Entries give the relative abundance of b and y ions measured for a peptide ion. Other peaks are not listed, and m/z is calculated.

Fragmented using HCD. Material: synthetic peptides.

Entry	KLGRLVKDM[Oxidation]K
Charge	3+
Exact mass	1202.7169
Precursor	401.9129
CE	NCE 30
147.11	100 <y1>
242.19	10 <b2>
294.15	470 <y2>
398.28	20 <b7^2>
409.18	40 <y3>
453.27	10 <y7^2>
455.80	190 <b8^2>
481.78	330 <y8^2>
529.31	250 <b9^2>
537.27	40 <y4>
538.32	1000 <y9^2>
667.46	120 <b6>
749.42	20 <y6>
//

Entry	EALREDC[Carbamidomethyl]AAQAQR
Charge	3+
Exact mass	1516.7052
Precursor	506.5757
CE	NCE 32
175.12	180 <y1>
201.09	50 <b2>
251.64	30 <y4^2>
287.16	40 <y5^2>
303.18	120 <y2>
374.21	640 <y3>
437.69	50 <b7^2>
470.27	20 <b4>
473.21	20 <b8^2>
502.27	1000 <y4>
573.31	830 <y5>
599.31	10 <b5>
602.78	80 <y10^2>
644.35	230 <y6>
659.32	270 <y11^2>
694.84	80 <y12^2>
714.34	100 <b6>
804.38	40 <y7>
874.37	80 <b7>
945.41	90 <b8>
1016.45	50 <b9>
//

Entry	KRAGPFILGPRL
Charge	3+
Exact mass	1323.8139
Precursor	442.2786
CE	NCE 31
193.13	10 <y3^2>
255.66	60 <b5^2>
278.18	20 <y5^2>
285.20	10 <b2>
329.20	240 <b6^2>
385.26	140 <y3>
385.74	80 <b7^2>
413.26	40 <b4>
442.28	1000 <y4>
510.31	30 <b5>
555.36	850 <y5>
657.38	460 <b6>
668.45	150 <y6>
770.47	200 <b7>
815.51	30 <y7>
//

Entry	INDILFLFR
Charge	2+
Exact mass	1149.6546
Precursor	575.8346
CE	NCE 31
175.12	90 <y1>
228.13	230 <b2>
322.19	100 <y2>
343.16	680 <b3>
435.27	140 <y3>
456.25	110 <b4>
582.34	550 <y4>
695.42	1000 <y5>
808.51	340 <y6>
923.53	730 <y7>
1037.58	490 <y8>
//

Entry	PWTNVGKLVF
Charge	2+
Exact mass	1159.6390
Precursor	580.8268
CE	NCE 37
166.09	350 <y1>
265.15	230 <y2>
284.14	1000 <b2>
385.19	220 <b3>
448.75	180 <b8^2>
498.29	40 <b9^2>
499.23	330 <b4>
506.33	80 <y4>
563.36	140 <y5>
598.30	360 <b5>
655.32	130 <b6>
662.42	70 <y6>
776.47	50 <y7>
783.41	270 <b7>
877.51	120 <y8>
896.50	100 <b8>
1063.59	60 <y9>
//

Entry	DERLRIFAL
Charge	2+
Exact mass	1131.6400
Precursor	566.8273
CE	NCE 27
132.10	20 <y1>
203.14	30 <y2>
335.69	10 <b5^2>
444.79	90 <y7^2>
465.76	20 <b7^2>
501.28	30 <b8^2>
509.31	1000 <y8^2>
732.48	20 <y6>
//

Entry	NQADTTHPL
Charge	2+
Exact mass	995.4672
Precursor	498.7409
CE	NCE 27
229.15	330 <y2>
243.11	540 <b2>
314.15	100 <b3>
342.17	10 <y6^2>
366.21	100 <y3>
429.17	20 <b4>
441.72	40 <y8^2>
467.26	130 <y4>
568.31	180 <y5>
683.34	460 <y6>
754.37	1000 <y7>
768.33	30 <b7>
882.43	10 <y8>
//

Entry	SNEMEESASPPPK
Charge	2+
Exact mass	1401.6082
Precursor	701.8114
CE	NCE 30
147.11	20 <y1>
202.08	520 <b2>
244.17	110 <y2>
331.12	620 <b3>
341.22	270 <y3>
438.27	1000 <y4>
462.17	80 <b4>
525.30	200 <y5>
536.75	20 <y10^2>
591.21	50 <b5>
596.34	130 <y6>
683.37	370 <y7>
720.25	30 <b6>
807.28	20 <b7>
812.41	460 <y8>
878.32	10 <b8>
941.46	590 <y9>
965.35	30 <b9>
1072.50	400 <y10>
1201.54	180 <y11>
//

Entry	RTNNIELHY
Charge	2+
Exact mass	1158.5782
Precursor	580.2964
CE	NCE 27
182.08	20 <y1>
300.17	20 <b5^2>
319.14	460 <y2>
364.69	50 <b6^2>
421.23	10 <b7^2>
432.22	130 <y3>
486.24	30 <b4>
489.76	690 <b8^2>
561.27	40 <y4>
599.33	70 <b5>
728.37	510 <b6>
841.45	1000 <b7>
978.51	20 <b8>
//

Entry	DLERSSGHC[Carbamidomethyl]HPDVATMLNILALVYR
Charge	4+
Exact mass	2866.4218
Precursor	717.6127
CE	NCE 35
175.12	190 <y1>
229.12	20 <b2>
275.67	20 <y4^2>
338.18	120 <y2>
367.73	10 <y6^2>
437.25	230 <y3>
464.53	20 <b12^3>
497.55	20 <b13^3>
521.23	40 <b14^3>
550.33	430 <y4>
554.91	90 <b15^3>
590.25	60 <b10^2>
598.59	20 <b16^3>
621.37	1000 <y5>
636.29	10 <b17^3>
674.30	60 <b18^3>
696.29	160 <b12^2>
712.00	80 <b19^3>
734.46	840 <y6>
745.83	110 <b13^2>
781.34	210 <b14^2>
831.87	310 <b15^2>
847.54	110 <y7>
882.41	20 <b8>
897.39	410 <b16^2>
953.93	210 <b17^2>
961.58	130 <y8>
1010.95	610 <b18^2>
1042.44	20 <b9>
1067.49	60 <b19^2>
1074.67	20 <y9>
1179.50	60 <b10>
//

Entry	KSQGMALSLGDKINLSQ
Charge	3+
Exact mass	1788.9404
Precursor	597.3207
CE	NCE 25
147.08	1000 <y1>
234.11	440 <y2>
302.15	20 <b6^2>
344.19	20 <b3>
347.19	30 <y3>
358.69	20 <b7^2>
402.21	80 <b8^2>
458.75	20 <b9^2>
461.24	20 <y4>
487.26	20 <b10^2>
494.28	30 <y9^2>
532.25	60 <b5>
537.79	30 <y10^2>
603.29	120 <b6>
665.36	70 <b13^2>
716.38	240 <b7>
722.38	290 <b14^2>
778.93	440 <b15^2>
803.41	240 <b8>
817.44	60 <y7>
822.44	690 <b16^2>
831.43	20 <y16^2>
874.46	320 <y8>
916.49	80 <b9>
987.55	30 <y9>
1074.58	20 <y10>
1088.54	30 <b11>
//

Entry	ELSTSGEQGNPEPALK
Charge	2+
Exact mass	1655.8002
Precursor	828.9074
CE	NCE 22
147.11	190 <y1>
243.13	140 <b2>
260.20	120 <y2>
330.17	90 <b3>
331.23	40 <y3>
428.29	930 <y4>
431.21	40 <b4>
518.25	70 <b5>
570.29	20 <y11^2>
575.27	30 <b6>
613.80	110 <y12^2>
654.38	1000 <y6>
664.33	270 <y13^2>
704.31	100 <b7>
707.84	710 <y14^2>
764.39	40 <y15^2>
768.43	160 <y7>
825.45	570 <y8>
832.37	120 <b8>
889.39	50 <b9>
953.51	370 <y9>
1003.43	270 <b10>
1082.55	150 <y10>
1100.49	20 <b11>
1139.57	490 <y11>
1226.60	370 <y12>
1229.53	250 <b12>
1327.65	130 <y13>
1397.62	40 <b14>
1414.68	180 <y14>
1510.70	90 <b15>
//

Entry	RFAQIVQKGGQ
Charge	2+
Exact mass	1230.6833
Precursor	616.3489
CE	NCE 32
147.08	90 <y1>
204.10	20 <y2>
261.12	30 <y3>
358.22	10 <b6^2>
375.21	20 <b3>
389.21	130 <y4>
503.27	90 <b4>
514.80	100 <b9^2>
517.27	40 <y5>
543.31	110 <b10^2>
616.36	1000 <b5>
715.42	210 <b6>
729.43	10 <y7>
843.48	250 <b7>
971.58	60 <b8>
1028.60	20 <b9>
1085.62	20 <b10>
//